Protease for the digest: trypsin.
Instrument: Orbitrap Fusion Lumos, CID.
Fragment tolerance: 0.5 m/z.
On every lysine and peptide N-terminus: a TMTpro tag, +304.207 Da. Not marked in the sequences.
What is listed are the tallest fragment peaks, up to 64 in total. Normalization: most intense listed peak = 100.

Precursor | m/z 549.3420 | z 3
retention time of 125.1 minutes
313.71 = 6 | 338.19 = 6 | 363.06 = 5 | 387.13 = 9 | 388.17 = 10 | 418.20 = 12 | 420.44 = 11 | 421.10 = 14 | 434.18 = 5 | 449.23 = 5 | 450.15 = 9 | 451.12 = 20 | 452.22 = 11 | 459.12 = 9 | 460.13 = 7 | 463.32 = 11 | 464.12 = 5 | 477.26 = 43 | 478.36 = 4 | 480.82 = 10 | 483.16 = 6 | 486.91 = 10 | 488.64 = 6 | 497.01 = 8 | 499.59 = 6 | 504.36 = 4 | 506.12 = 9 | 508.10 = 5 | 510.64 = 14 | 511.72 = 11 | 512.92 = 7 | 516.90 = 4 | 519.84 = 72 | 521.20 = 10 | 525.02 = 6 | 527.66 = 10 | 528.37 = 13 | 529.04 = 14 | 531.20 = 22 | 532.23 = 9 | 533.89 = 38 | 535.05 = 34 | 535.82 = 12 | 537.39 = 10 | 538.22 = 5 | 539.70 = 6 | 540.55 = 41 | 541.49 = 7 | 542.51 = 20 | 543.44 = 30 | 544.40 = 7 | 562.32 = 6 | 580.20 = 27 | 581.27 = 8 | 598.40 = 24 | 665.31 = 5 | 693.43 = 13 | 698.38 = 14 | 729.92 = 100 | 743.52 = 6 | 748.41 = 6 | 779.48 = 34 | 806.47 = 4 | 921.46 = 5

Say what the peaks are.
451.12 is y1 +K, 580.20 is y2 +E, 693.43 is y3 +I, 806.47 is y4 +L, 921.46 is y5 +D, 510.64 is y6++ +V, 418.20 is b1 +L, 313.71 is b3++ +AH, 421.10 is b5++ +VD, 477.26 is b6++ +L, 533.89 is b7++ +I, 434.18 is y1-NH3, 562.32 is y2-H2O, 598.40 is b8++ or a3, 543.44 is precursor-H2O+++, 581.27 is y2 isotope

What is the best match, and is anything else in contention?
#1 LAHVDLIEK (near certain, 99%)

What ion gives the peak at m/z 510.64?
m/z 510.64 is y6++: the last 6 residues (VDLIEK), charge 2+.

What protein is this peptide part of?
DNA-directed RNA polymerases I, II, and III subunit RPABC5 (Polr2l, P62876), residues 50 to 58.

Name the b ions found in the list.
b1, b3, b5, b6 and b7.

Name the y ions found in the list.
y1, y2, y3, y4, y5 and y6.